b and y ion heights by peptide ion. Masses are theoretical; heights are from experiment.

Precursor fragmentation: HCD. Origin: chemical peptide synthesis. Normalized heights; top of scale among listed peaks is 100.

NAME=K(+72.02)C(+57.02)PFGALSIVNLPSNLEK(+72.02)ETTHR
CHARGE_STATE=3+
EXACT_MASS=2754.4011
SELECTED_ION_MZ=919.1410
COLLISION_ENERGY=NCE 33
[175.119 60.4] = y1; [514.273 10.7] = y4; [643.316 7.4] = y5; [692.347 24.8] = y11++; [805.910 9.3] = y13++; [843.432 16.8] = y6; [855.444 9.6] = y14++; [972.474 22.8] = y7;
[1085.559 10.1] = y8; [1286.634 8.6] = y10; [1383.686 100.0] = y11; [1610.813 18.8] = y13; [1709.882 9.0] = y14
//

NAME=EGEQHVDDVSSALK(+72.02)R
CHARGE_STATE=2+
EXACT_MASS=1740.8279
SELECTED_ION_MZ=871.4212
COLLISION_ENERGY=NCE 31
[175.119 77.2] = y1; [187.071 10.9] = b2; [316.114 10.8] = b3; [375.235 16.6] = y2; [444.173 24.5] = b4; [488.319 14.9] = y3; [505.215 2.3] = b9++; [559.356 7.9] = y4;
[581.231 52.7] = b5; [646.388 9.6] = y5; [649.839 26.2] = y11++; [680.300 44.7] = b6; [713.868 2.8] = y12++; [733.420 45.9] = y6; [778.389 3.1] = y13++; [795.327 14.7] = b7;
[806.900 9.1] = y14++; [832.489 32.1] = y7; [910.354 7.9] = b8; [947.516 39.9] = y8; [1009.422 14.2] = b9; [1062.543 100.0] = y9; [1161.611 72.1] = y10; [1298.670 20.8] = y11;
[1367.607 15.6] = b13
//

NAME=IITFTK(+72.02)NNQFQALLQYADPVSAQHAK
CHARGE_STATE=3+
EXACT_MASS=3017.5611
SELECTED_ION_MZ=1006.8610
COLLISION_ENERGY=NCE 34
[109.579 0.4] = y2++; [147.113 2.8] = y1; [218.150 3.7] = y2; [227.175 29.7] = b2; [328.223 14.0] = b3; [355.209 18.7] = y3; [419.233 9.3] = y8++; [475.292 1.6] = b4;
[476.746 1.0] = y9++; [483.267 9.8] = y4; [554.305 8.8] = y5; [566.803 5.7] = b9++; [576.339 2.4] = b5; [593.796 2.6] = y11++; [640.338 4.0] = b10++; [641.337 28.8] = y6;
[704.367 3.7] = b11++; [739.886 7.1] = b12++; [740.405 9.3] = y7; [776.455 2.8] = b6; [837.458 100.0] = y8; [890.498 1.2] = b7; [943.992 1.0] = y17++; [952.485 27.3] = y9;
[998.531 2.0] = b16++; [1023.522 32.8] = y10; [1122.064 0.9] = y20++; [1132.600 11.2] = b9; [1186.585 36.4] = y11; [1279.668 5.2] = b10; [1314.644 13.6] = y12; [1332.687 1.0] = b23++;
[1407.727 2.0] = b11; [1427.728 17.4] = y13; [1478.764 3.5] = b12; [1540.812 7.2] = y14; [1611.849 6.3] = y15; [1739.907 2.1] = y16; [1886.976 1.8] = y17
//

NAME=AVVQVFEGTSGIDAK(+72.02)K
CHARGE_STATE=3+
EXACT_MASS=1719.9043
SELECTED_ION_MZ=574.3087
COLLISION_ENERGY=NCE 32
[147.113 30.4] = y1; [171.113 84.0] = b2; [267.150 0.7] = y4++; [270.181 16.7] = b3; [323.692 5.3] = y5++; [347.229 31.1] = y2; [395.719 6.8] = y7++; [398.240 16.8] = b4;
[418.266 33.0] = y3; [497.308 19.2] = b5; [533.293 100.0] = y4; [612.809 1.2] = y11++; [646.377 19.3] = y5; [662.343 0.9] = y12++; [703.398 59.5] = y6; [726.372 2.4] = y13++;
[773.419 3.3] = b7; [775.907 0.5] = y14++; [790.430 39.9] = y7; [825.441 1.1] = y15++; [830.441 2.3] = b8; [891.478 2.6] = y8; [931.488 4.5] = b9; [948.500 16.7] = y9;
[1018.520 1.9] = b10; [1075.542 1.6] = b11; [1077.542 5.7] = y10; [1188.626 0.2] = b12; [1224.611 6.5] = y11; [1323.679 1.0] = y12; [1374.690 0.4] = b14
//

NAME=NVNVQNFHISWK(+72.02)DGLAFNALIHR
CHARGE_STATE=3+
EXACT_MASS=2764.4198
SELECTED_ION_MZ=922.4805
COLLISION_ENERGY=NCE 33
[175.119 100.0] = y1; [214.119 29.1] = b2; [312.178 17.9] = y2; [328.162 16.9] = b3; [425.262 11.8] = y3; [723.426 14.1] = y6; [870.494 28.4] = y7; [941.532 42.3] = y8;
[1111.637 27.7] = y10; [1226.664 17.3] = y11; [1276.661 25.7] = y21++; [1426.780 11.2] = y12; [1699.891 15.1] = y14
//

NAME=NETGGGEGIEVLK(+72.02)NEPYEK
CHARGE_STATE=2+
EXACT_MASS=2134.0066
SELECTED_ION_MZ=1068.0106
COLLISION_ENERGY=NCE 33
[147.113 3.9] = y1; [244.093 45.1] = b2; [276.155 12.8] = y2; [345.140 7.7] = b3; [402.162 7.6] = b4; [439.219 9.4] = y3; [459.183 6.8] = b5; [516.205 2.5] = b6;
[536.271 100.0] = y4; [645.247 4.7] = b7; [665.314 14.9] = y5; [702.269 4.0] = b8; [779.357 32.6] = y6; [815.353 3.3] = b9; [979.473 39.5] = y7; [1043.464 3.1] = b11;
[1092.557 37.2] = y8; [1191.626 19.8] = y9; [1320.668 33.0] = y10; [1433.752 5.8] = y11; [1490.774 17.6] = y12; [1619.816 3.9] = y13; [1676.838 4.0] = y14; [1733.859 2.7] = y15;
[1790.881 5.6] = y16
//

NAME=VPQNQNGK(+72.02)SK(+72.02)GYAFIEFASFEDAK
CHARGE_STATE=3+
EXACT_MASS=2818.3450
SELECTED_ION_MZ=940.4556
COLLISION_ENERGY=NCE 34
[147.113 79.2] = y1; [197.128 61.8] = b2; [218.150 42.9] = y2; [696.320 69.5] = y6; [767.357 51.2] = y7; [914.425 56.4] = y8; [1043.468 100.0] = y9; [1156.552 73.7] = y10;
[1303.620 48.6] = y11; [1374.658 74.4] = y12; [1594.742 71.4] = y14
//